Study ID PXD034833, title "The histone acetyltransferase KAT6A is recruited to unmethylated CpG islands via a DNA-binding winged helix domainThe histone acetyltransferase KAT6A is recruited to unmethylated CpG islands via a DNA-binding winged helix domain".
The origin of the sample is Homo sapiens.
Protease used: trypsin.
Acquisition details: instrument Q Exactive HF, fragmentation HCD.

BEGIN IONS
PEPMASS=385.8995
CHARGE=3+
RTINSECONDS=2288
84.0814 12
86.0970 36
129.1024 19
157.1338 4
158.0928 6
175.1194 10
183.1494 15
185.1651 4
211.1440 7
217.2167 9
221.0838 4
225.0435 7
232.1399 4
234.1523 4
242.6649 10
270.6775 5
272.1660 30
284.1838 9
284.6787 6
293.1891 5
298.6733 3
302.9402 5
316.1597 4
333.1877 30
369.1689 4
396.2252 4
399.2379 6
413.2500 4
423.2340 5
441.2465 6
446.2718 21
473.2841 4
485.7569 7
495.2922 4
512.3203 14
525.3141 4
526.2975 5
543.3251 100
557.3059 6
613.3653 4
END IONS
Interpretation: VKGNLTPLTGR (firm, 98%)
Modifications: none; Elemental formula: C50H90N16O15; Monoisotopic mass: 1154.6772 Da; Precursor error: -0.4 ppm; Intensity explained: 68%; Cleavages seen: 7 of 10; Source protein: Surfeit locus protein 6 (SURF6, O75683); Position in protein: 224-234; Measured neutral mass: 1154.677 Da; Stretches of unproven order: V1-N4
Fragment matches: 175.1194 -> y1 +R; 232.1399 -> y2 +G; 333.1877 -> y3 +T; 446.2718 -> y4 +L; 543.3251 -> y5 +P; 272.1660 -> y5^2; 399.2379 -> b4; 512.3203 -> b5 +L; 613.3653 -> b6 +T; 158.0928 -> y1-17; 316.1597 -> y3-17; 525.3141 -> y5-18; 526.2975 -> y5-17; 211.1440 -> b2-17; 495.2922 -> b5-17; 298.6733 -> b6-17^2; 413.2500 -> KGNL internal; 84.0814 -> immonium K-17; 86.0970 -> immonium L/I